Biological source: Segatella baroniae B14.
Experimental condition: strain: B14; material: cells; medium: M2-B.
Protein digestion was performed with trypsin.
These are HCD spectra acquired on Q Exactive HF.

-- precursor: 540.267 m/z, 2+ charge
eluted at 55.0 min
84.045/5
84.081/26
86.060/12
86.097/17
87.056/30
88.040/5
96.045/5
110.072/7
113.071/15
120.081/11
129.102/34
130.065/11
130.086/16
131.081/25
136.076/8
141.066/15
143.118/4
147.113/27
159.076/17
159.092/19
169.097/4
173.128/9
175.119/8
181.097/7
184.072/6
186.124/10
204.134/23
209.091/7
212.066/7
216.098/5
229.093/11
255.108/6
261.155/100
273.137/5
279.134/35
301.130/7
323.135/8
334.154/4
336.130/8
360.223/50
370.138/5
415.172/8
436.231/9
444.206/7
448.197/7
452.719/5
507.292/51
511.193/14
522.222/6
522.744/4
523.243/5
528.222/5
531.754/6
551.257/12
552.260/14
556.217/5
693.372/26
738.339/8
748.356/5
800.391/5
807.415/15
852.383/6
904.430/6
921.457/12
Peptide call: GTNNWFVGGK
Reliability: confident
Formula: C49H70N14O14
Calculated monoisotopic mass: 1078.5196 Da
Share of listed intensity explained: 67%
Bond coverage: 8 of 9
Protein match: Alpha-glucosidase (susB, D8DXY7)
Location: 630-639
Precursor neutral mass: 1078.519 Da
Fragment annotation:
84.081	Imm-K-17
87.056	Imm-N
120.081	Imm-F
129.102	y1-18
130.086	y1-17
131.081	a2
141.066	b2-18
147.113	y1
159.076	b2
159.092	Imm-W
186.124	y2-18
204.134	y2
216.098	internal TN
229.093	internal NN
255.108	b3-18
261.155	y3
273.137	internal NW-28
301.130	internal NW
334.154	internal WF
360.223	y4
370.138	b4-17
415.172	internal NNW
448.197	internal NWF
452.719	y8-17^2+
507.292	y5
531.754	prec-17^2+
556.217	b5-17
693.372	y6
807.415	y7
904.430	y8-17
921.457	y8